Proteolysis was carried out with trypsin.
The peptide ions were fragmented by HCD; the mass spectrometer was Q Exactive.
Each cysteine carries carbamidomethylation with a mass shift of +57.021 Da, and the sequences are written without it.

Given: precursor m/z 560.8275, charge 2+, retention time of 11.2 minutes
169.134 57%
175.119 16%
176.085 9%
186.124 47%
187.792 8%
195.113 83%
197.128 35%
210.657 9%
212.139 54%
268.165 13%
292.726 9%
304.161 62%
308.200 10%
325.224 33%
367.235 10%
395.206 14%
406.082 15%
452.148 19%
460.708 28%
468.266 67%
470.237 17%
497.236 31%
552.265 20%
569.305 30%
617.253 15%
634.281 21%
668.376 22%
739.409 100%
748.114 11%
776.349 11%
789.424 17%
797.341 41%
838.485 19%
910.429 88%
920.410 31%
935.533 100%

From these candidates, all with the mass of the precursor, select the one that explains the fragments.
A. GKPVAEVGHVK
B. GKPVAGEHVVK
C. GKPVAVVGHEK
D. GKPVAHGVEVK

Select C (GKPVAVVGHEK). Matched b and y ion counts: 6 for A, 6 for B, 8 for C and 6 for D.

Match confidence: 0.99
Annotated peaks: 186.124 -> b(2), 268.165 -> b(6)-17^2, 325.224 -> internal KPV, 367.235 -> internal PVAV, 395.206 -> y(3)-18, 468.266 -> y(9)^2, 470.237 -> y(4), 569.305 -> y(5), 668.376 -> y(6), 739.409 -> y(7), 838.485 -> y(8), 935.533 -> y(9)